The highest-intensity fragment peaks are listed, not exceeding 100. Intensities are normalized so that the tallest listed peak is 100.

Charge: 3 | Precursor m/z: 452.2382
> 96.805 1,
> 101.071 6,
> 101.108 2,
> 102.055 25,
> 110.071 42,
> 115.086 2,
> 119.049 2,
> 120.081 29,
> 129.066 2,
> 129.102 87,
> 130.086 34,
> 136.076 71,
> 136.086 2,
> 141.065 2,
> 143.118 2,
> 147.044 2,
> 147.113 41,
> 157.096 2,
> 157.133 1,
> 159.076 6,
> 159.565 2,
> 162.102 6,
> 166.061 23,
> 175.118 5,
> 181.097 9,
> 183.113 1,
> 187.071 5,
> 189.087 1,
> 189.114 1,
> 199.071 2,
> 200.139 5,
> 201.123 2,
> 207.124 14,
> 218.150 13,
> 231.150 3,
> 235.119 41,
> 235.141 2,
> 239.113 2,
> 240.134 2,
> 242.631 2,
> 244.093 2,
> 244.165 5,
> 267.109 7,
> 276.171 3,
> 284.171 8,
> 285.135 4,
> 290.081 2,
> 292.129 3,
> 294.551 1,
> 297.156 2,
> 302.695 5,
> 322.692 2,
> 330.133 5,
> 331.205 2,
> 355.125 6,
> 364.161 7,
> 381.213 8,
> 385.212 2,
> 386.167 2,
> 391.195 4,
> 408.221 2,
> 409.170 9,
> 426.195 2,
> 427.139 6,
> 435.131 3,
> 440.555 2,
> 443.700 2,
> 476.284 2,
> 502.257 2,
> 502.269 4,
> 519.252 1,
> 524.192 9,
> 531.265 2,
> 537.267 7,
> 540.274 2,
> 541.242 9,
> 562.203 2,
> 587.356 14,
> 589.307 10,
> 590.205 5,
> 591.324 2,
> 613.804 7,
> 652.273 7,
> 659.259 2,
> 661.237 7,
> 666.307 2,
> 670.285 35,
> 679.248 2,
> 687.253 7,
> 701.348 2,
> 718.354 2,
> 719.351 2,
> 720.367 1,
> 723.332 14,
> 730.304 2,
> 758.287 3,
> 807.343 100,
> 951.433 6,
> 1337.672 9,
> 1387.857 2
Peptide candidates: unidentified
Precursor neutral mass: 1353.693 Da

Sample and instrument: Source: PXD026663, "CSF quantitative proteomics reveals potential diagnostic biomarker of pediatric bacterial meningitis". Sample from Homo sapiens. Experimental condition: material: cerebrospinal fluid. The digesting enzyme was trypsin. Run on Q Exactive. Where isotope peaks gave a fragment's charge, it was converted to its singly charged m/z.